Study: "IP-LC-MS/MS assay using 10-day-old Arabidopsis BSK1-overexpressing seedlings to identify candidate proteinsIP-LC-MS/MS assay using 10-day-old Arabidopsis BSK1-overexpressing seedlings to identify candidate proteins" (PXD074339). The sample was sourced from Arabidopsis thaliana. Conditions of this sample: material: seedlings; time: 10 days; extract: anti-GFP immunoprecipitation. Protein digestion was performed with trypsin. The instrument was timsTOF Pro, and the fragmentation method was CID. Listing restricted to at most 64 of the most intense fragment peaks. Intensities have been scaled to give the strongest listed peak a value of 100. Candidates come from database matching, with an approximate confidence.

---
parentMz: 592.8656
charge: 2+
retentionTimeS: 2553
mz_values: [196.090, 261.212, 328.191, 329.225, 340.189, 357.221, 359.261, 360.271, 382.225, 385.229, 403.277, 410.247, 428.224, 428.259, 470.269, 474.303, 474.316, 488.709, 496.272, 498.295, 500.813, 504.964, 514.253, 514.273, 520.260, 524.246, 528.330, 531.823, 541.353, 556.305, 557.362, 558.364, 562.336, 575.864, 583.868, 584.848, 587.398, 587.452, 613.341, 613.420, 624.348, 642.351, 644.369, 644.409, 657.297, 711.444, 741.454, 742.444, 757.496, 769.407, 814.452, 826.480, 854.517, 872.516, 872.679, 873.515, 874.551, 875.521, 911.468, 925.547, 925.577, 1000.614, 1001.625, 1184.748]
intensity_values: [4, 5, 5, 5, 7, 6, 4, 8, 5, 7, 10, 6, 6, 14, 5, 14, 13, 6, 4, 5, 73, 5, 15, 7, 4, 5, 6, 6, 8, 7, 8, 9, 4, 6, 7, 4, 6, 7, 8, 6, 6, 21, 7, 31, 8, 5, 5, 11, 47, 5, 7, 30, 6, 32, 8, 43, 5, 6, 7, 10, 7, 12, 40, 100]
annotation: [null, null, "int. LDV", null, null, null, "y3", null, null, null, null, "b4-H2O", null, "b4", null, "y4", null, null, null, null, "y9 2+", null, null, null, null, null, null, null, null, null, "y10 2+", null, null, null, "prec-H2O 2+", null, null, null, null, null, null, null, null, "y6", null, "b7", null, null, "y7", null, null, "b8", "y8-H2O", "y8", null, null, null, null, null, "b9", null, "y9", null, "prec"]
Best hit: ALKDLGLDVIK
P(correct): 99%
PTMs: none; Calculated mass: 1183.7176 Da; Intensity explained: 51%; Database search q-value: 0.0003; Observed mass: 1183.717 Da